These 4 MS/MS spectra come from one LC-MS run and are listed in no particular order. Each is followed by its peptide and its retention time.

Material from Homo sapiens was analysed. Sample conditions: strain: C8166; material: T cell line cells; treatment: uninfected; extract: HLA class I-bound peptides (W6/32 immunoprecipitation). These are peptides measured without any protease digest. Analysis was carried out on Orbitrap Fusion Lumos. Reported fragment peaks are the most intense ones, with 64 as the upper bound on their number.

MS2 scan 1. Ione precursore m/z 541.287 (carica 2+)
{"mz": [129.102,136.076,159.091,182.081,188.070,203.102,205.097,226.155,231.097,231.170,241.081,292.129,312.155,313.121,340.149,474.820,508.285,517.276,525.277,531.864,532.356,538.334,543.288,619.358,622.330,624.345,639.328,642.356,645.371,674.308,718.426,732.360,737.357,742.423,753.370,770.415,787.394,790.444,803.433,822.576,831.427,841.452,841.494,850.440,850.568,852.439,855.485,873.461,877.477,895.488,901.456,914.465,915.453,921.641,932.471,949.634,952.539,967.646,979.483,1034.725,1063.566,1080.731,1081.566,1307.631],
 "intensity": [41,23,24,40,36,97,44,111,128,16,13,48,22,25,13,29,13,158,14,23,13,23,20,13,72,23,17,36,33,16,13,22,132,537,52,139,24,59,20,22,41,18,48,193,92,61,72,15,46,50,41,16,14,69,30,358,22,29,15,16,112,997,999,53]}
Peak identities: {"y1": 205.097, "y2": 292.129, "y4": 517.276, "y5": 645.371, "y6": 742.423, "y7": 841.494, "b2": 241.081, "b3": 340.149, "b7": 790.444, "b8": 877.477, "a3": 312.155, "parent": 1081.566, "immonium W": 159.091}
Candidates, best first:
1) (pyro)-QEVPKPKSW, probability 0.99
Likely co-fragmented peptide: TEIDARAGTF [z=2] - b2 231.097, y6 622.330, y7 737.357, y8 850.440, b9 915.453, y9 979.483
RT: 39.0 min

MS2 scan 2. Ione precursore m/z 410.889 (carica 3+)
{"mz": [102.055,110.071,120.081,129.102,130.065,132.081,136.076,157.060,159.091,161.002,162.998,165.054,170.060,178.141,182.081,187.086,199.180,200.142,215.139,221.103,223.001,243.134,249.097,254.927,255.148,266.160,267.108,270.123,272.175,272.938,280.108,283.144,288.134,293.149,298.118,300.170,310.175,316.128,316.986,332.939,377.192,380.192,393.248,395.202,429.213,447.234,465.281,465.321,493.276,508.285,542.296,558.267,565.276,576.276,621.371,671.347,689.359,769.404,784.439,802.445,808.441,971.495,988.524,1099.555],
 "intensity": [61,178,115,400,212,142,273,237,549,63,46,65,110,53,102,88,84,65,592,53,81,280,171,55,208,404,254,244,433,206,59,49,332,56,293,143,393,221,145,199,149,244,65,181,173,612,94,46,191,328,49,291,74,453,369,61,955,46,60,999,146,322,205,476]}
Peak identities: {"y1": 182.081, "y2": 310.175, "y3": 447.234, "y4": 576.276, "y5": 689.359, "y6": 802.445, "y7": 988.524, "b2": 243.134, "b3": 429.213, "b4": 542.296, "y2-NH3": 293.149, "y4-H2O": 558.267, "y5-H2O": 671.347, "y7-NH3": 971.495, "y8-H2O": 1099.555, "a2": 215.139, "EH-H2O internal": 249.097, "HK internal": 266.160, "EH internal": 267.108, "WL-CO internal": 272.175, "EW-CO internal": 288.134, "EW-H2O internal": 298.118, "WL internal": 300.170, "EW internal": 316.128, "EHK-H2O internal": 377.192, "IEH internal": 380.192, "EHK internal": 395.202, "LIEH internal": 493.276, "IEHK internal": 508.285, "immonium E": 102.055, "immonium H": 110.071, "immonium Y": 136.076, "immonium W": 159.091}
Candidates, best first:
1) IEWLIEHKY, probability 0.99
RT: 49.2 min

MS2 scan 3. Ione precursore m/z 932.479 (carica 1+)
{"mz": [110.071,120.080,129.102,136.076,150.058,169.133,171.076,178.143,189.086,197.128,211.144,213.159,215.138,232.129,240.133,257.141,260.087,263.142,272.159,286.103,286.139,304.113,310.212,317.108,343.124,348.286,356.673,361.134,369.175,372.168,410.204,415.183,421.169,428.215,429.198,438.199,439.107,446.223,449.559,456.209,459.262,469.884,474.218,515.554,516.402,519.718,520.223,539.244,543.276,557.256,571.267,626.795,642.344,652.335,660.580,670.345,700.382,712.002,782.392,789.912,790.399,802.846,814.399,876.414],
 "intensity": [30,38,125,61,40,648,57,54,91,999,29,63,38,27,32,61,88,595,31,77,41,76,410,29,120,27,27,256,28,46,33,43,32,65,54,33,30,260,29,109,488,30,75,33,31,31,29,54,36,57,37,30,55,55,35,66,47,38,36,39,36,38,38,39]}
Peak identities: {"y1": 150.058, "y2": 263.142, "y4": 459.262, "b2": 189.086, "b3": 304.113, "b4": 361.134, "b5": 474.218, "b6": 571.267, "b7": 670.345, "b4-H2O": 343.124, "b5-H2O": 456.209, "b7-H2O": 652.335, "a5": 446.223, "a6": 543.276, "a7": 642.344, "SDG internal": 260.087, "DGI internal": 286.139, "IPV internal": 310.212}
Candidates, best first:
1) TSDGIPVLM, probability 0.99
RT: 74.5 min

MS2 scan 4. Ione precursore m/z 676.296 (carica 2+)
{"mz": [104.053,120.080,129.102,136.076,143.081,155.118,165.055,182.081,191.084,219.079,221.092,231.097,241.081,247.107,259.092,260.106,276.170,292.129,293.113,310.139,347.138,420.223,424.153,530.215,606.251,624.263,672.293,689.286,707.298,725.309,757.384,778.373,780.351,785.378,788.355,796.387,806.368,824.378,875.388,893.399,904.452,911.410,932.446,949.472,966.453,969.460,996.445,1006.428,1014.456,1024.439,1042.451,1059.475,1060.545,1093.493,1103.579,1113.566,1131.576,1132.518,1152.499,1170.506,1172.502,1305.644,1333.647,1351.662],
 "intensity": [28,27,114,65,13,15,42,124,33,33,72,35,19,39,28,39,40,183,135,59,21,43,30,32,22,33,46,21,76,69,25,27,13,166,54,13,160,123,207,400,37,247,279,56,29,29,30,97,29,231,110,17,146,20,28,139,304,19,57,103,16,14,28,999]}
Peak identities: {"y1": 182.081, "y2": 310.139, "y9": 1093.493, "b2": 259.092, "b5": 624.263, "b6": 725.309, "b7": 824.378, "b8": 911.410, "b9": 1042.451, "b10": 1170.506, "y2-H2O": 292.129, "y2-NH3": 293.113, "y3-NH3": 424.153, "b2-H2O": 241.081, "b5-H2O": 606.251, "b6-H2O": 707.298, "b7-H2O": 806.368, "b8-H2O": 893.399, "b9-H2O": 1024.439, "b10-H2O": 1152.499, "a2": 231.097, "a7": 796.387, "a9": 1014.456, "SMQ internal": 347.138, "immonium M": 104.053, "immonium Y": 136.076}
Candidates, best first:
1) EELDHTVSMQY, probability 0.99
RT: 46.1 min